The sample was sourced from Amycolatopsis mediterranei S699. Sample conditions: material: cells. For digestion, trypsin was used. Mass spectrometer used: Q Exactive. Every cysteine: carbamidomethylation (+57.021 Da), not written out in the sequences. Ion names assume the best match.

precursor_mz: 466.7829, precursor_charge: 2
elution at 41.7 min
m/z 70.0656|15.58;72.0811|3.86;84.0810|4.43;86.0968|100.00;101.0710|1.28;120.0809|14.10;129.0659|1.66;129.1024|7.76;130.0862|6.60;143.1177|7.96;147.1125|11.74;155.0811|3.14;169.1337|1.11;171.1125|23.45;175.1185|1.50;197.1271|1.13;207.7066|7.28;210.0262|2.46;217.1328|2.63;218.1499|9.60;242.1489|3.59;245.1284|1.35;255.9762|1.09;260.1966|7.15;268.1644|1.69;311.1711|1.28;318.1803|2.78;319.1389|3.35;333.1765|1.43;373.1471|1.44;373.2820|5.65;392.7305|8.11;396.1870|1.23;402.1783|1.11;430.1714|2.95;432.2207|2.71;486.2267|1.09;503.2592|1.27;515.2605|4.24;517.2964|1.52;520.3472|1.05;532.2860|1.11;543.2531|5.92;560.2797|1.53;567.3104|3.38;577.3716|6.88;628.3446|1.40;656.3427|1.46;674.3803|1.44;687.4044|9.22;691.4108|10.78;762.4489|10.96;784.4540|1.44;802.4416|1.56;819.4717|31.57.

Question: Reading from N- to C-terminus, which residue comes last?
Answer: Lysine (K)

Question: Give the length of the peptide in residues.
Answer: 9 residues.

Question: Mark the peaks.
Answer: 84.0810 K-NH3 immonium; 86.0968 L/I immonium; 101.0710 internal-GA-CO; 120.0809 F immonium; 129.0659 internal-GA; 129.1024 y1-H2O; 130.0862 y1-NH3; 143.1177 a2; 147.1125 y1; 171.1125 b2; 242.1489 b3; 260.1966 y2; 318.1803 internal-GFL; 319.1389 internal-NGF; 373.2820 y3; 396.1870 b5-NH3; 432.2207 internal-NGFL; 520.3472 y4; 532.2860 a6; 543.2531 b6-NH3; 560.2797 b6; 577.3716 y5; 656.3427 b7-NH3; 674.3803 y6-NH3; 691.4108 y6; 762.4489 y7; 802.4416 y8-NH3; 819.4717 y8

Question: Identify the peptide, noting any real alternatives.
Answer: {"LGANGFLLK": "99%"}
Probably co-isolated: FPGLALDAK/2 at m/z 466.27, with 218.1499 y2; 245.1284 b2; 333.1765 y3; 517.2964 y5; 687.4044 y7; 784.4540 y8